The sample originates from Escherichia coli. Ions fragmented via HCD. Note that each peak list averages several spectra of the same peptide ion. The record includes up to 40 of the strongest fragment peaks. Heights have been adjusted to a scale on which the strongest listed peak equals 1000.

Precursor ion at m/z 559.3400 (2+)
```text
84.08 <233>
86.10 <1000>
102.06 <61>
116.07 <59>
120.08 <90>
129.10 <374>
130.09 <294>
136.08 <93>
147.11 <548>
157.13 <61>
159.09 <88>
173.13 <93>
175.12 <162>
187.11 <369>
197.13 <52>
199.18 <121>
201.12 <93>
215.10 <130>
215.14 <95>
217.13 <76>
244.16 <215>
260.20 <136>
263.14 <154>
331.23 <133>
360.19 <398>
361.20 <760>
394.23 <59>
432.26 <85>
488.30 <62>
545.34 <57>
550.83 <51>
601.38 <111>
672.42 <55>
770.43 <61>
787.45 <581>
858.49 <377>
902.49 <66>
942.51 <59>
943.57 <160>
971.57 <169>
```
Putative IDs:
#1 RLFALADALK (high)
PTMs: none; Matched intensity: 57%; Bonds covered: 6 of 9; Residues the ladder does not order: R1-A4
Fragment matches: imm K-NH3 = 84.08; imm L/I = 86.10; imm F = 120.08; y1-H2O = 129.10; y1-NH3 = 130.09; y1 = 147.11; y2 = 260.20; y3 = 331.23; b7++ = 394.23; b4 = 488.30; parent-NH3++ = 550.83; b5 = 601.38; b6 = 672.42; b7-NH3 = 770.43; b7 = 787.45; b8 = 858.49; y9-H2O = 943.57; b9 = 971.57